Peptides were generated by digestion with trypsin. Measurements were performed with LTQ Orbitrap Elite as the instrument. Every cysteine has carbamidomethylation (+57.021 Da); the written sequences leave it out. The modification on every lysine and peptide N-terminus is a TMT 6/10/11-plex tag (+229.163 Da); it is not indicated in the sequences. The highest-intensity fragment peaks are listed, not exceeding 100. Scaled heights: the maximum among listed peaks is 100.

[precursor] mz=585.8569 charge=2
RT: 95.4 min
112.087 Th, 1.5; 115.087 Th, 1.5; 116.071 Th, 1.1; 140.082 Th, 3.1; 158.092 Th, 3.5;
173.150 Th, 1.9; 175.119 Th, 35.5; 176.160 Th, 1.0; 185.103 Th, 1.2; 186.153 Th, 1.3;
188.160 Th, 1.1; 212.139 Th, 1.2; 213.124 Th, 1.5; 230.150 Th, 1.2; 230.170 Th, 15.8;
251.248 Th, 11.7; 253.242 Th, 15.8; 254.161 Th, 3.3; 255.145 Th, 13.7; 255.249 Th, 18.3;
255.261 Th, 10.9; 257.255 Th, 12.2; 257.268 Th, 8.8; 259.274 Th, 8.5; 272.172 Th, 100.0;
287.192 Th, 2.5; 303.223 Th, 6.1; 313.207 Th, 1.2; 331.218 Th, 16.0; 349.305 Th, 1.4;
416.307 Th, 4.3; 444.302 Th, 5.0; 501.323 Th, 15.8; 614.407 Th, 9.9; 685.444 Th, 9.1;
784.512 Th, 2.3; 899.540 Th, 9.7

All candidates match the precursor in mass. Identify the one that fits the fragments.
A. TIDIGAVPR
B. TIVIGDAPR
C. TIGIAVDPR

The answer is TIGIAVDPR, option C.

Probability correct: 99%
Matched peaks:
112.087: imm. R-NH3
158.092: y1-NH3
175.119: y1
230.170: whole tag
254.161: y2-H2O
255.145: y2-NH3
272.172: y2
303.223: a1
331.218: b1
416.307: a2
444.302: b2
501.323: b3
614.407: b4
685.444: b5
784.512: b6
899.540: b7